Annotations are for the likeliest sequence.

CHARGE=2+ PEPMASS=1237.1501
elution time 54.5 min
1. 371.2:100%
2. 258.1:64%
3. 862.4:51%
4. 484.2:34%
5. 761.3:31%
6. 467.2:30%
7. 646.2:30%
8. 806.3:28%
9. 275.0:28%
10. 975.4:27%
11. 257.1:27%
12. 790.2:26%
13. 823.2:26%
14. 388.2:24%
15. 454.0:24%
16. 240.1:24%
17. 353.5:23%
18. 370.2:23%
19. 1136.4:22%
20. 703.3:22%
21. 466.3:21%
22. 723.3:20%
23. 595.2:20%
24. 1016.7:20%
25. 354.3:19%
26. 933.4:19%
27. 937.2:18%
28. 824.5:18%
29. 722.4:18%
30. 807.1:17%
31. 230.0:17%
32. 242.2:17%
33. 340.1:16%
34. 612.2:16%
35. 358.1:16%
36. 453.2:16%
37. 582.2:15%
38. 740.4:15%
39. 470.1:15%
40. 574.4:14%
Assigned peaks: y3 = 275.0; y4 = 388.2; y6 = 646.2; y7 = 761.3; y8 = 862.4; y9 = 975.4; b2 = 258.1; b3 = 371.2; b4 = 484.2; b5 = 612.2; b6 = 740.4; y3-18 = 257.1; y4-18 = 370.2; b2-18 = 240.1; b4-18 = 466.3; b4-17 = 467.2; b5-17 = 595.2; b6-18 = 722.4; b6-17 = 723.3; b7-17 = 824.5; a2 = 230.0
First choice: QELLQQTIQATPFITDEELAGK (prob. 99%)
PTMs: none
Elemental formula: C109H177N27O38
Bond coverage: 11 of 21
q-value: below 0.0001
Protein: Transcription factor FapR (fapR, O34835)
Protein positions: 9-30
Organism: Bacillus subtilis

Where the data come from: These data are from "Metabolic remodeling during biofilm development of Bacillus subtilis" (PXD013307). Species: Bacillus subtilis subsp. subtilis NCIB 3610 = ATCC 6051 = DSM 10. Conditions of this sample: strain: NCIB 3610; material: pellicle biofilm cells; time: 32 h. The enzyme used for digestion was trypsin. Method used for fragmentation: HCD. Fragment tolerance: 0.5 m/z.